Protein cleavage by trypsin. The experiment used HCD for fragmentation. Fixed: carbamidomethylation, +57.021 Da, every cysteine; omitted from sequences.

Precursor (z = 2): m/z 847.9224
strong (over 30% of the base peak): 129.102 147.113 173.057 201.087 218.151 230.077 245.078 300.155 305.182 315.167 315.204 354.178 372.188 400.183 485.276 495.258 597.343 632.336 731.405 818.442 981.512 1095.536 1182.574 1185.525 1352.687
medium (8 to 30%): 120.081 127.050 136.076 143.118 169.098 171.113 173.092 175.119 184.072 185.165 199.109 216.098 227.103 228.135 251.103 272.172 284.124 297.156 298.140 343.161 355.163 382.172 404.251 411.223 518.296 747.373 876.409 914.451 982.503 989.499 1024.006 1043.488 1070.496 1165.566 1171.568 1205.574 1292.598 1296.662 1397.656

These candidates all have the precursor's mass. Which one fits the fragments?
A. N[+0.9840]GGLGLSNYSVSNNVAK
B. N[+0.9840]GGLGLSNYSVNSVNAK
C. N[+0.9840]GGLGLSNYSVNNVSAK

Pick C, N[+0.9840]GGLGLSNYSVNNVSAK.

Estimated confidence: confident
Fragment assignments: 147.113 y1 | 218.151 y2 | 305.182 y3 | 404.251 y4 | 518.296 y5 | 632.336 y6 | 731.405 y7 | 818.442 y8 | 981.512 y9 | 1095.536 y10 | 1182.574 y11 | 1352.687 y13 | 173.057 b2 | 230.077 b3 | 343.161 b4 | 400.183 b5 | 129.102 y1-18 | 1165.566 y11-17 | 382.172 b5-18 | 495.258 b6-18 | 315.167 a4 | 372.188 a5 | 143.118 internal-GL-28 | 171.113 internal-GL | 228.135 internal-GGL | 251.103 internal-YS | 136.076 immonium Y